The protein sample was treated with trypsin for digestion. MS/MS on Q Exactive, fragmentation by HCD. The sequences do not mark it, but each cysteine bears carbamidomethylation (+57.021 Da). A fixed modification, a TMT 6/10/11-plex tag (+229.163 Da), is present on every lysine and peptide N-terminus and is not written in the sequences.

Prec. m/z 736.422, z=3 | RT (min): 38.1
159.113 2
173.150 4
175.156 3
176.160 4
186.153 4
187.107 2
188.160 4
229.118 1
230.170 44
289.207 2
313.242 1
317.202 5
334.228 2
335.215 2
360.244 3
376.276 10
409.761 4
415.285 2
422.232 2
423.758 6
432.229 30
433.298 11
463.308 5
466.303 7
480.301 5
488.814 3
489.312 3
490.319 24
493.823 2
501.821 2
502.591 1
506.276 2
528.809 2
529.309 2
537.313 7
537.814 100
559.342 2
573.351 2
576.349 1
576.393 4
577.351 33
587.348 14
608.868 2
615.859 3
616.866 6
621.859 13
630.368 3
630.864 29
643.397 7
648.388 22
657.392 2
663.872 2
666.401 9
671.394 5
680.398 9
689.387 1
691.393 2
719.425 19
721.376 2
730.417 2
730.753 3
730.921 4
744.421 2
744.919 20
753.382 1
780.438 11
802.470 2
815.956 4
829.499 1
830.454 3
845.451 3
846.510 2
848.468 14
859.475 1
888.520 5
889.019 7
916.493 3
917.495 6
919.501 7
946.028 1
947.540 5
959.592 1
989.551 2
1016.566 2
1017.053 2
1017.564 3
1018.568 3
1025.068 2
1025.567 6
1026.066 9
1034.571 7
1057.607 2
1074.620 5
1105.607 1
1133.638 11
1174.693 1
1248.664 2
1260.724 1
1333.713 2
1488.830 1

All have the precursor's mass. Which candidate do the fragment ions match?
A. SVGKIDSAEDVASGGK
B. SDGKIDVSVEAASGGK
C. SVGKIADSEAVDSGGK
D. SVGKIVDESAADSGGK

Which one? B, SDGKIDVSVEAASGGK. Number of matched b and y ions: 13 for A, 31 for B, 10 for C and 9 for D.

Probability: 99%
Interpreted peaks:
m/z 537.814: b6++
m/z 230.170: tag ion
m/z 577.351: y4
m/z 432.229: b2
m/z 630.864: b8++
m/z 490.319: y3
m/z 648.388: y5
m/z 744.919: b10++
m/z 719.425: y6
m/z 848.468: y7
m/z 587.348: b7++
m/z 621.859: b8-H2O++
m/z 780.438: b11++
m/z 433.298: y2
m/z 1133.638: y10
m/z 376.276: y1
m/z 680.398: b9++
m/z 1034.571: y9
m/z 889.019: y14++ 13C
m/z 643.397: DGKI internal
m/z 423.758: b4++
m/z 480.301: b5++
m/z 317.202: b1
m/z 888.520: y14++
m/z 947.540: y8
m/z 671.394: b9-H2O++
m/z 1074.620: b6
m/z 815.956: b12++
m/z 916.493: b15++
m/z 830.454: y7-H2O
m/z 730.753: precursor-NH3+++
m/z 1016.566: y9-H2O
m/z 289.207: a1
m/z 1248.664: y11
m/z 159.113: VS-CO internal
m/z 415.285: y2-H2O
m/z 529.309: b6-H2O++ 13C
m/z 730.417: precursor-H2O+++
m/z 559.342: y4-H2O
m/z 846.510: b4
m/z 187.107: VS internal
m/z 528.809: b6-H2O++
m/z 859.475: b13++
m/z 1260.724: b8
m/z 1488.830: b10
m/z 229.118: ID internal
m/z 946.028: y15++
m/z 959.592: b5